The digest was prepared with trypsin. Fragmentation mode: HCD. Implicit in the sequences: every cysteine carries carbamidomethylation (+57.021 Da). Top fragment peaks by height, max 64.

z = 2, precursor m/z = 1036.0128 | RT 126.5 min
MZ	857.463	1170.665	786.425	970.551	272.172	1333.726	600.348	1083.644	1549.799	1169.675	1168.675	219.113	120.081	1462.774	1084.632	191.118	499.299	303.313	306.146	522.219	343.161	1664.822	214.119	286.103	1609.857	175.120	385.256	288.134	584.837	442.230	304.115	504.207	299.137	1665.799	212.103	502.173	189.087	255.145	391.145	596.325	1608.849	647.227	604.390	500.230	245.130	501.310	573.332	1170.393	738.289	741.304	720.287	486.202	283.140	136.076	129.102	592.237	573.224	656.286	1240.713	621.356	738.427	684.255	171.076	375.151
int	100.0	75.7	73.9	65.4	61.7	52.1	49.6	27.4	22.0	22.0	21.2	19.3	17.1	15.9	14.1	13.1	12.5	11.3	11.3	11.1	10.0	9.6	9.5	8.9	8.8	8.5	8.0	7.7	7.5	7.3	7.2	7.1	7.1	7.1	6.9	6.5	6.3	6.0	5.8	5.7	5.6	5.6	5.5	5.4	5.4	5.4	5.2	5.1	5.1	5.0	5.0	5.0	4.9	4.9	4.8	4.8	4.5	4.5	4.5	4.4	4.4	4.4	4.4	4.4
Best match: FASTDSEYSLLAWTNIPR (prob. 70%); else FASTDSEYSLLAWTNLPR (prob. 30%)
Leucine and isoleucine cannot be told apart here.
Neutral mass: 2070.011 Da
Annotated peaks (top candidate): {"857.463": "y7", "1170.665": "y10", "786.425": "y6", "970.551": "y8", "272.172": "y2", "1333.726": "y11", "600.348": "y5", "1549.799": "y13", "219.113": "b2", "120.081": "Imm-F", "1462.774": "y12", "191.118": "a2", "499.299": "y4", "306.146": "b3", "522.219": "b5", "1664.822": "y14", "286.103": "internal STD-H2O", "175.120": "y1", "385.256": "y3", "288.134": "b3-H2O", "304.115": "internal STD", "504.207": "b5-H2O", "189.087": "internal ST", "255.145": "y2-NH3", "391.145": "internal STDS", "738.289": "b7", "720.287": "b7-H2O", "136.076": "Imm-Y", "171.076": "internal ST-H2O", "375.151": "internal ASTD"}